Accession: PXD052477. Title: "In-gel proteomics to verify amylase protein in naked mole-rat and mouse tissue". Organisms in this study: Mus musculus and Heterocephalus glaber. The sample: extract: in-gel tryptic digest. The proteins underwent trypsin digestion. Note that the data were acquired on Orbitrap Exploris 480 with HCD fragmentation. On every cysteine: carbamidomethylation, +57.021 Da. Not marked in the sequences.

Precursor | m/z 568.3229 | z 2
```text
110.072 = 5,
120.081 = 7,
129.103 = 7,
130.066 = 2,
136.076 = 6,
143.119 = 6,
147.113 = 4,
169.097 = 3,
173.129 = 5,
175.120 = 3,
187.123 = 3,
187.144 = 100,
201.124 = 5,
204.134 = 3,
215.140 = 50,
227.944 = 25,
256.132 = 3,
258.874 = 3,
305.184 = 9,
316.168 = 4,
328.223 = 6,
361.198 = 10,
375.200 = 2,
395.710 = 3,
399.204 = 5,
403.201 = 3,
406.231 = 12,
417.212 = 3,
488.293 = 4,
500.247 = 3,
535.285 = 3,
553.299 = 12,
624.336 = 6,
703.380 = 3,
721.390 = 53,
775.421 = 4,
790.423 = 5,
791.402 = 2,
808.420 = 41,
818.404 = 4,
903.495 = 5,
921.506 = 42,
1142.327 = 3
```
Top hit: TLLSPAFTTGK (0.99)
Elemental formula: C52H86N12O16
Theoretical neutral mass: 1134.6285 Da
Cleavages seen: 9 of 10
Neutral mass: 1134.631 Da
Fragment assignments:
```text
110.072 = 5 <unknown>,
120.081 = 7 <imm F>,
129.103 = 7 <y1-H2O>,
130.066 = 2 <unknown>,
136.076 = 6 <unknown>,
143.119 = 6 <unknown>,
147.113 = 4 <y1>,
169.097 = 3 <int(PA)>,
173.129 = 5 <int(LS-CO)>,
175.120 = 3 <unknown>,
187.123 = 3 <unknown>,
187.144 = 100 <a2>,
201.124 = 5 <int(LS)>,
204.134 = 3 <y2>,
215.140 = 50 <b2>,
227.944 = 25 <unknown>,
256.132 = 3 <unknown>,
258.874 = 3 <unknown>,
305.184 = 9 <y3>,
316.168 = 4 <int(PAF)>,
328.223 = 6 <b3>,
361.198 = 10 <y7(2+)>,
375.200 = 2 <unknown>,
395.710 = 3 <y8-H2O(2+)>,
399.204 = 5 <unknown>,
403.201 = 3 <int(SPAF)>,
406.231 = 12 <y4>,
417.212 = 3 <int(PAFT)>,
488.293 = 4 <unknown>,
500.247 = 3 <unknown>,
535.285 = 3 <y5-H2O>,
553.299 = 12 <y5>,
624.336 = 6 <y6>,
703.380 = 3 <y7-H2O>,
721.390 = 53 <y7>,
775.421 = 4 <unknown>,
790.423 = 5 <unknown>,
791.402 = 2 <y8-NH3>,
808.420 = 41 <y8>,
818.404 = 4 <unknown>,
903.495 = 5 <y9-H2O>,
921.506 = 42 <y9>,
1142.327 = 3 <unknown>
```